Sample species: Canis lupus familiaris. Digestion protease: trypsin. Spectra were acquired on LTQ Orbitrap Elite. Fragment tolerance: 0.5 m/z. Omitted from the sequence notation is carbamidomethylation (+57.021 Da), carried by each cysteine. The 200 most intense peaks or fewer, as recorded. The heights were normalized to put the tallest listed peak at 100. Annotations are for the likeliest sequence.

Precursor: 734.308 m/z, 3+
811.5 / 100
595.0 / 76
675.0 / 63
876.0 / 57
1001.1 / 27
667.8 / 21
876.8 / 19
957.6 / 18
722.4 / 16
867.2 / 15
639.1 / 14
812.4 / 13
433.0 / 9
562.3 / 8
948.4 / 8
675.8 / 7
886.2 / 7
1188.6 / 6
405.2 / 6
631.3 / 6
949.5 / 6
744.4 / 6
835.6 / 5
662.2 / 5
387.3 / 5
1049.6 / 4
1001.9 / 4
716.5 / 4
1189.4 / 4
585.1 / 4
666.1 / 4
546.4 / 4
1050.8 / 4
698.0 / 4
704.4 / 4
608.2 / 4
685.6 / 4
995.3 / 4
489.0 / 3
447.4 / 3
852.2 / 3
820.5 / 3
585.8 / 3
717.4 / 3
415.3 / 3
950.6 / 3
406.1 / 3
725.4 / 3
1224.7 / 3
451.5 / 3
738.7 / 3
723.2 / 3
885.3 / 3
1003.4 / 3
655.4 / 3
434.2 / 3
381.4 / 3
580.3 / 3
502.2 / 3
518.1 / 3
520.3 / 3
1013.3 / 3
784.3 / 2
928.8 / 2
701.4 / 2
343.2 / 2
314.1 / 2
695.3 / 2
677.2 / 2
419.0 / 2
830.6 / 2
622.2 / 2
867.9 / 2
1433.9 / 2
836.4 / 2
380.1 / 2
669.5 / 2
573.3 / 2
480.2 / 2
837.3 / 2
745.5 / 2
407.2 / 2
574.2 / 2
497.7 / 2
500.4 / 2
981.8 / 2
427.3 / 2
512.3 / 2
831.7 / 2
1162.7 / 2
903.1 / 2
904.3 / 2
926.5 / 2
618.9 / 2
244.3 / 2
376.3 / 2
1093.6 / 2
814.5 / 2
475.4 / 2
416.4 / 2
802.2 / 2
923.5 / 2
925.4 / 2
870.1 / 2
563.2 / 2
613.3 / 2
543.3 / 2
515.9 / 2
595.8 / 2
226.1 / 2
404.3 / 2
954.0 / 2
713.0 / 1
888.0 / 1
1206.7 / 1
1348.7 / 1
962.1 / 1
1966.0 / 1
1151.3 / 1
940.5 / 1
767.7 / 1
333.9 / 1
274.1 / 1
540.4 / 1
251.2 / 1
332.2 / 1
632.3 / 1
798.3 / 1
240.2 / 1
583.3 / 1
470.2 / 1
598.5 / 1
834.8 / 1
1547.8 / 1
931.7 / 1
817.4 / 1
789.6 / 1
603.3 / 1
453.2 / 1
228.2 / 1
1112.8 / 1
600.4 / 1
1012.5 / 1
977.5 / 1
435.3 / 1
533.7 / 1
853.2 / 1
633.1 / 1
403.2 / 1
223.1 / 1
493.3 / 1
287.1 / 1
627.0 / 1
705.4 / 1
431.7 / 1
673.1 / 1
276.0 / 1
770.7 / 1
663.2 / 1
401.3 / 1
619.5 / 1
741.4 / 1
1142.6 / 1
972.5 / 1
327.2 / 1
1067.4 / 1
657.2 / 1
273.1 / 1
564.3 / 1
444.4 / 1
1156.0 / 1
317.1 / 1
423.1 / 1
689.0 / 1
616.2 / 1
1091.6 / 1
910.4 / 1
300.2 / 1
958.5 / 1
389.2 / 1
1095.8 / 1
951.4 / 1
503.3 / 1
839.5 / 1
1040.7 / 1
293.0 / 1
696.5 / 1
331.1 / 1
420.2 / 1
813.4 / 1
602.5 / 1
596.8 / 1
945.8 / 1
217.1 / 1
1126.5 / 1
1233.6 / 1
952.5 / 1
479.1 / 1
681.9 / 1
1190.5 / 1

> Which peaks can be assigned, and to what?
573.3: y4, 546.4: y10^2, 1188.6: y11 +P, 595.0: y11^2, 675.0: y12^2 +C, 811.5: y14^2 +CL, 876.0: y15^2 +E, 957.6: y16^2 +Y, 639.1: y16^3, 1001.1: y17^2 +S, 667.8: y17^3, 580.3: b5, 1013.3: b8 +CLC, 725.4: y6-H2O, 433.0: b4-H2O, 562.3: b5-H2O, 995.3: b8-H2O, 722.4: y13-H2O^2 or b6-H2O, 867.2: y15-H2O^2 or y15-NH3^2, 434.2: b4-H2O 13C, 563.2: b5-H2O 13C, 1189.4: y11 13C

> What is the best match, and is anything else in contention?
EASYECLCPGGFSGLHCEK
Estimated confidence: secure

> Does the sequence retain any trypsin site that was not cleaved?
There are none.

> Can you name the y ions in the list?
y4, y10, y11, y12, y14, y15, y16 and y17.

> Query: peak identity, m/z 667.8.
What appears at m/z 667.8 is y17^3, namely the last 17 residues (SYECLCPGGFSGLHCEK), charge 3+.

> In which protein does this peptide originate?
Agrin (AGRN, A0A8C0Q319), residues 1868 to 1886 (not unique: other genes encoding it, 3).